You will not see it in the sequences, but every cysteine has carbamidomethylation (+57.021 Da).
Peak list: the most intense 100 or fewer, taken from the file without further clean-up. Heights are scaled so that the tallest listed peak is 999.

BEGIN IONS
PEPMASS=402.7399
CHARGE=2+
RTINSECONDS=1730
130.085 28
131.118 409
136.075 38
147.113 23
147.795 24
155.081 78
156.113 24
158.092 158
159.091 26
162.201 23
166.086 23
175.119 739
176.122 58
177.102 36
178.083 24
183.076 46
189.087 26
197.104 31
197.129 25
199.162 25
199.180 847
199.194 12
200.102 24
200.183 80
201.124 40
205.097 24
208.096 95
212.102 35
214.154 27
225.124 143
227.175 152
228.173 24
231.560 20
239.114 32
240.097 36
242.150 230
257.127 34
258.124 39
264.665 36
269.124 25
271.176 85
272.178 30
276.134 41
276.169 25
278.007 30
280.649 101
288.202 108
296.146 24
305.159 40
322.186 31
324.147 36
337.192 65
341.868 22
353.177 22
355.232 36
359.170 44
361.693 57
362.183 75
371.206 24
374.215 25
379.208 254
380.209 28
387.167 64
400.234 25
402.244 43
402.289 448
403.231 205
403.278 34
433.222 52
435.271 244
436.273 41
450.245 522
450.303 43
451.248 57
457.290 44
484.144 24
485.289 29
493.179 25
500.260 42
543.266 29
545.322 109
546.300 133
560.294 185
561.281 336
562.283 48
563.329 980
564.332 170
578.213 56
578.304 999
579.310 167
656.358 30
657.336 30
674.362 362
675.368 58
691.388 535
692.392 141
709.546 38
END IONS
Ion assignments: 158.092 [y1-17]; 175.119 [y1]; 176.122 [y1 iso1]; 177.102 [GF-28 internal]; 199.180 [a2]; 200.102 [QA internal]; 200.183 [a2 iso1]; 205.097 [GF internal]; 214.154 [LQ-28 internal]; 227.175 [b2]; 242.150 [LQ internal]; 276.134 [AGF internal]; 305.159 [y2-17]; 322.186 [y2]; 355.232 [b3]; 362.183 [y3-17]; 379.208 [y3]; 380.209 [y3 iso1]; 433.222 [y4-17]; 450.245 [y4]; 451.248 [y4 iso1]; 561.281 [y5-17]; 562.283 [y5-17 iso1]; 578.304 [y5]; 579.310 [y5 iso1]; 674.362 [y6-17]; 675.368 [y6-17 iso1]; 691.388 [y6]; 692.392 [y6 iso1]
Proposed sequence: LLQAGFR
Match probability: 99%
Modifications: none
Molecular formula: C37H61N11O9
Theoretical neutral mass: 803.4654 Da
Error: -0.2 ppm
Intensity explained: 54%
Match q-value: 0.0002
Neutral mass: 803.465 Da

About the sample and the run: Sample species: Mus musculus. Protease: trypsin. Which instrument and fragmentation? Q Exactive and HCD.